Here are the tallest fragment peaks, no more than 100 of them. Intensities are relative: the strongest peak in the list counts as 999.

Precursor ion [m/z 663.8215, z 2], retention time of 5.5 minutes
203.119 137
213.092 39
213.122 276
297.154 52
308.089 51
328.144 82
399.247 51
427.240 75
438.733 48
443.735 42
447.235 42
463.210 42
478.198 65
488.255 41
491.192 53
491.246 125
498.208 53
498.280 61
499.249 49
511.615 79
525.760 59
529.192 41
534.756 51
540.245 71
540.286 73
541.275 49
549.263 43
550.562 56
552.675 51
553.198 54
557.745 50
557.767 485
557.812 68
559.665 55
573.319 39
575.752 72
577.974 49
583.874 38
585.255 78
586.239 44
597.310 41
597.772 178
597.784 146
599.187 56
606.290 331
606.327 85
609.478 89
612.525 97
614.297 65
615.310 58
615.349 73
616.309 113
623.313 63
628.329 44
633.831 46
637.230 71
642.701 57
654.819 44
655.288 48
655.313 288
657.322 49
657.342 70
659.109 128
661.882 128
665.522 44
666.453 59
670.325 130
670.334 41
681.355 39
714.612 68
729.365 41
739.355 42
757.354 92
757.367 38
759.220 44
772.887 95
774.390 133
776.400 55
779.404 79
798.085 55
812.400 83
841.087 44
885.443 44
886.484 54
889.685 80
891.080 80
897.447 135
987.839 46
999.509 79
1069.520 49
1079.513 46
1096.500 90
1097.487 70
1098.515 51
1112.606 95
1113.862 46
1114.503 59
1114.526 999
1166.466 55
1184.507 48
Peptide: RGNVAGDSKNDPP
Conf.: 99%
Formula: C53H87N19O21
Theoretical neutral mass: 1325.6324 Da
Intensity explained: 42%
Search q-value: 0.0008
Taxon: Mus musculus
Observed mass: 1325.628 Da
Order not fixed by the main ion series: R1-V4, G6-D7
Assignments: 1114.53 is b11, 557.77 is b11++, 606.29 is b12++, 655.31 is p-NH3++, 213.12 is y2, 597.78 is b12-NH3++, 670.33 is b7, 491.25 is b10-H2O++, 757.35 is b8, 1096.50 is b11-H2O, 328.14 is y3, 999.51 is b10, 427.24 is b4, 1097.49 is b11-NH3, 498.28 is b5, 399.25 is a4, 657.32 is y6, 654.82 is p-H2O++, 885.44 is b9, 739.36 is b8-H2O, 729.37 is a8

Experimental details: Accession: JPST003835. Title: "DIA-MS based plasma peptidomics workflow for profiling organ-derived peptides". In terms of species, the sample is from Mus musculus. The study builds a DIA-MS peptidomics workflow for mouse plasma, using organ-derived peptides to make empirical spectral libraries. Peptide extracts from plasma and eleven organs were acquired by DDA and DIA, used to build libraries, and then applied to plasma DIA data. Recorded for this sample: material: pancreas; extract: endogenous peptide extract. These are peptides measured without any protease digest. These spectra were measured on timsTOF HT.